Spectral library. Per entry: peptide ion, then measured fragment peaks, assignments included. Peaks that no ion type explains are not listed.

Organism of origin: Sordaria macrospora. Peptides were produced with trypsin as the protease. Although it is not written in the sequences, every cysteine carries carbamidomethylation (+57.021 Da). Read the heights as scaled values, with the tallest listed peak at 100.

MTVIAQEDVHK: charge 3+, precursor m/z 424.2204
939.489 <36> y8
826.405 <100> y7
809.381 <7> y7-NH3
808.399 <10> y7-H2O
755.366 <25> y6
738.339 <24> y6-NH3
627.307 <27> y5
609.295 <9> y5-H2O
498.268 <16> y4
481.202 <6> internal EDVH
470.244 <11> y8++
413.705 <9> y7++
383.239 <15> y3
369.675 <9> y6-NH3++
284.170 <32> y2
266.161 <17> y2-H2O
237.134 <8> internal VH
233.095 <15> b2
215.084 <18> b2-H2O
213.160 <14> internal VI
205.100 <27> a2
201.123 <41> internal TV
200.103 <7> internal AQ
185.164 <46> internal VI-CO
185.128 <12> internal IA
173.128 <65> internal TV-CO
157.133 <10> internal IA-CO
147.112 <11> y1
129.102 <10> y1-H2O
110.071 <29> H immonium
104.053 <80> M immonium
Estimated probability: 99%

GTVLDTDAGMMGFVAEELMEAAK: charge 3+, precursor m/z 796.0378
1296.568 <4> b13
1294.625 <25> y12
1278.534 <4> b13-H2O
1237.610 <4> y11
1149.493 <5> b12
1090.550 <22> y10
991.476 <100> y9
961.429 <6> b10
943.412 <12> b10-H2O
920.445 <31> y8
812.374 <4> b9-H2O
791.393 <26> y7
774.362 <3> y7-NH3
773.371 <3> b8
755.353 <3> b8-H2O
662.351 <18> y6
549.269 <25> y5
443.211 <3> internal AEEL
418.231 <19> y4
371.230 <5> b4
330.130 <2> internal AEE
289.188 <11> y3
261.090 <3> internal ME
258.145 <9> b3
240.134 <33> b3-H2O
218.150 <8> y2
205.098 <3> internal GF
201.087 <10> internal AE
177.103 <4> internal GF-CO
Estimated probability: 99%

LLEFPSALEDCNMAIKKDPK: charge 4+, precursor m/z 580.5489
1573.733 <4> b14-H2O
1448.677 <8> y12
799.493 <3> y7
758.411 <14> b7
740.402 <6> b7-H2O
687.376 <4> b6
669.357 <7> b6-H2O
615.382 <5> y5
503.286 <9> b4
390.201 <3> internal LEF
372.223 <6> internal KKD
369.214 <4> internal PSAL
359.192 <3> y3
356.216 <11> b3
277.118 <4> internal EF
256.129 <6> internal PSA
249.124 <8> internal EF-CO
244.165 <100> y2
243.134 <7> internal LE
238.119 <4> internal PSA-H2O
227.175 <17> b2
226.155 <14> y2-H2O
215.139 <5> internal LE-CO
199.180 <25> a2
185.128 <2> internal AL
185.092 <3> internal PS
167.081 <3> internal PS-H2O
Estimated probability: 99%

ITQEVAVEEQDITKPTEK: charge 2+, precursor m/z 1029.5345
1586.844 <12> y14
1487.757 <97> y13
1416.719 <57> y12
1317.651 <84> y11
1299.645 <13> y11-H2O
1188.609 <37> y10
1059.566 <18> y9
1021.028 <9> precursor-NH3++
931.510 <17> y8
913.961 <10> y16-NH3++
816.487 <26> y7
741.416 <17> b7
703.399 <34> y6
642.349 <33> b6
624.335 <10> b6-H2O
602.353 <29> y5
571.308 <19> b5
553.302 <8> b5-H2O
474.256 <100> y4
472.240 <56> b4
458.223 <29> internal TQEV
456.247 <15> y4-H2O
359.155 <27> internal TQE
357.177 <20> internal QEV
343.198 <11> b3
325.186 <22> b3-H2O
258.109 <26> internal QE
230.113 <18> internal TQ
Estimated probability: 99%

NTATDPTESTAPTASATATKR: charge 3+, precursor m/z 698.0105
1391.729 <5> y14
1262.662 <16> y13
1175.635 <12> y12
1074.590 <18> y11
1003.554 <100> y10
985.530 <4> y10-H2O
938.968 <6> y19++
906.502 <6> y9
903.441 <5> y18++
852.918 <7> y17++
805.454 <7> y8
795.410 <30> y16++
786.396 <4> y16-H2O++
734.414 <11> y7
684.281 <3> b7-NH3
647.385 <5> y6
587.265 <4> internal PTESTA
576.344 <6> y5
502.279 <11> y10++
485.197 <5> b5-H2O
415.183 <3> internal TDPT
388.182 <3> b4
370.172 <3> b4-H2O
328.152 <4> internal PTE
310.138 <5> internal PTE-H2O
287.136 <6> b3
270.109 <3> b3-NH3
269.124 <4> b3-H2O
216.098 <27> b2
199.107 <5> internal PT
199.072 <4> b2-NH3
198.087 <4> b2-H2O
188.103 <11> a2
181.097 <3> internal PT-H2O
175.119 <3> y1
173.092 <3> internal TA
Estimated probability: 99%